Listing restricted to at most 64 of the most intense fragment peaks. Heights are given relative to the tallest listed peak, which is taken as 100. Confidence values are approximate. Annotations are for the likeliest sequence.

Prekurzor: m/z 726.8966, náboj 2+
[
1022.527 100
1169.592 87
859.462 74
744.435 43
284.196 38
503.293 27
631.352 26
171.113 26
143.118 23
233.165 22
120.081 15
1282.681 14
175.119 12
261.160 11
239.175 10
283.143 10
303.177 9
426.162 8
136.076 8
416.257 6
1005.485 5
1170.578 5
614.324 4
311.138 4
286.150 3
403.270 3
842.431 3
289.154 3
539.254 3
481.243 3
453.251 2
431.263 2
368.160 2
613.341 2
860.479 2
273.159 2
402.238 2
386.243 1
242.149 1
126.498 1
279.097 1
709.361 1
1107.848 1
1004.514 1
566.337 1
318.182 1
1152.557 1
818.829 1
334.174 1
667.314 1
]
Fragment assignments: 175.119 y1+ +R, 303.177 y2+ +Q, 416.257 y3+ +L, 503.293 y4+ +S, 631.352 y5+ +Q, 744.435 y6+ +L, 859.462 y7+ +D, 1022.527 y8+ +Y, 1169.592 y9+ +F, 1282.681 y10+ +I, 171.113 b2+ +GI, 284.196 b3+ +I, 431.263 b4+ +F, 709.361 b6+ +YD, 286.150 y2-NH3+, 613.341 y5-H2O+, 614.324 y5-NH3+, 842.431 y7-NH3+, 1004.514 y8-H2O+, 1152.557 y9-NH3+, 143.118 a2+, 403.270 a4+, 233.165 int. IF-CO, 242.149 int. LQ, 261.160 int. IF, 279.097 int. YD, 283.143 int. FY-CO, 311.138 int. FY, 539.254 int. IFYD, 120.081 imm(F), 136.076 imm(Y)
Rank 1: GIIFYDLQSLQR
Assignment confidence: 99%
Monoisotopic mass: 1451.7773 Da
Error: +1.0 ppm
Share of listed intensity explained: 91%
Backbone bonds with an ion: 10 of 11
Protein: Pre-mRNA-processing factor 19 (SMACR_02058, A0A8S8ZQC8)
Position in protein: 303-314
Species: Sordaria macrospora
Precursor neutral mass: 1451.779 Da
Order not fixed by the main ion series: G1-I2

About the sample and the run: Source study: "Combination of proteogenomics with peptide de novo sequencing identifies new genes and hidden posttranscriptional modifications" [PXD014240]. The sample is from Sordaria macrospora. The sample: strain: R19027 (wild type); genotype: wild type; genome: PRJNA391581; material: mycelium; time: 7 days; medium: BMM liquid medium; method: trypsin digestion, pH 8. Cleaved with trypsin.